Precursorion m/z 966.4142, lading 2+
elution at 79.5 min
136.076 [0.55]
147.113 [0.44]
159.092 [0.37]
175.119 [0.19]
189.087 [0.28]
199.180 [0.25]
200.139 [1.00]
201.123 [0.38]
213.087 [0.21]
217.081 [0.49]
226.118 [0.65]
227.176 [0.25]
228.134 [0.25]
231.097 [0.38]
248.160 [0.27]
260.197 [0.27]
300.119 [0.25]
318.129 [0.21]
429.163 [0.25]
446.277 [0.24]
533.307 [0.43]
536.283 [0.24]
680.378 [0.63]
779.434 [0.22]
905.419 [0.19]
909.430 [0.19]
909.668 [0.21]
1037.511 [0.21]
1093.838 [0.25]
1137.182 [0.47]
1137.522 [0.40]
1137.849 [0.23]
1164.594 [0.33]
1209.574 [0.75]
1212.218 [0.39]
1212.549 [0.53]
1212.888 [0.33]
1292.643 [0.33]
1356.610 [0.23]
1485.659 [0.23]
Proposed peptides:
1. SETEEM[Oxidation]GDEEVFSWLK - 0.99
Modified residues: oxidation on M6
Formula: C83H122N18O33S
Monoisotopic mass: 1930.8142 Da
Error: -0.2 ppm
Intensity explained: 38%
Precursor neutral mass: 1930.814 Da
Stretches of unproven order: S1-E2, G7-E10
Peak identities: 147.113 y1, 159.092 immonium W, 189.087 a2, 217.081 b2, 260.197 y2, 300.119 b3-H2O, 318.129 b3, 429.163 b4-H2O, 446.277 y3, 533.307 y4, 680.378 y5, 779.434 y6, 1209.574 y10, 1356.610 y11, 1485.659 y12

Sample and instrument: The sample derives from Homo sapiens. Sample conditions: strain: HEK293; material: cell lysate; extract: GFP-Trap affinity pull-down. The protease used was trypsin. The fragmentation method was HCD, and the measurements were made on Q Exactive HF-X.